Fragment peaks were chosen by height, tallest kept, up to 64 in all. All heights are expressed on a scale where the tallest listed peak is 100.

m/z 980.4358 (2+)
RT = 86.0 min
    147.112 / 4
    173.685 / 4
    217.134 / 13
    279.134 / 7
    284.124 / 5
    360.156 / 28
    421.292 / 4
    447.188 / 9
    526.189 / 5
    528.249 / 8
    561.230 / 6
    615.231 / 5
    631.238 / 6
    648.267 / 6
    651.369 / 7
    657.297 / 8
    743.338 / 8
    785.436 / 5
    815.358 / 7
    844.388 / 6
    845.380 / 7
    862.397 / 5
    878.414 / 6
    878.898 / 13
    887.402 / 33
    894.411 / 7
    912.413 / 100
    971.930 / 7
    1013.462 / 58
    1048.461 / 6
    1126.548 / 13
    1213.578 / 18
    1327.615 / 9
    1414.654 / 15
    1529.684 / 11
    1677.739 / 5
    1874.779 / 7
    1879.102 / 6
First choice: GEPFDSNSITPGTEFM[+31.9898]AK (0.85); alternatively something unlisted (0.15)
Mods: dioxidation on M16
Elemental formula: C84H126N20O32S
Calculated mass: 1958.8568 Da
Mass error: +0.1 ppm
Matched intensity: 78%
Bonds covered: 13 of 17
From protein: 5'-3' exoribonuclease 1 (XRN1, P22147)
Organism: Saccharomyces cerevisiae
Observed mass: 1958.857 Da
Fragment assignments: 147.112 is y1+, 284.124 is b3+, 360.156 is internal PFD, 447.188 is internal PFDS, 528.249 is y4+, 561.230 is internal PFDSN, 648.267 is internal PFDSNS, 657.297 is y5+, 815.358 is y7+, 878.898 is y16-NH3++, 887.402 is y16++, 894.411 is y8-H2O+, 912.413 is y8+, 971.930 is prec-NH3++, 1013.462 is y9+, 1048.461 is b10+, 1126.548 is y10+, 1213.578 is y11+, 1327.615 is y12+, 1414.654 is y13+, 1529.684 is y14+

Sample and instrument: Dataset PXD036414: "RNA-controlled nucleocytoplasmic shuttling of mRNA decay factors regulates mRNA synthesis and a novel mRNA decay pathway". The sample is from Saccharomyces cerevisiae. Sample conditions: treatment: anti-FLAG pull-down (bait Xrn1-FLAG); extract: SDS-PAGE in-gel tryptic digest. The protease used was trypsin. The fragmentation method was HCD, and the measurements were made on Q Exactive.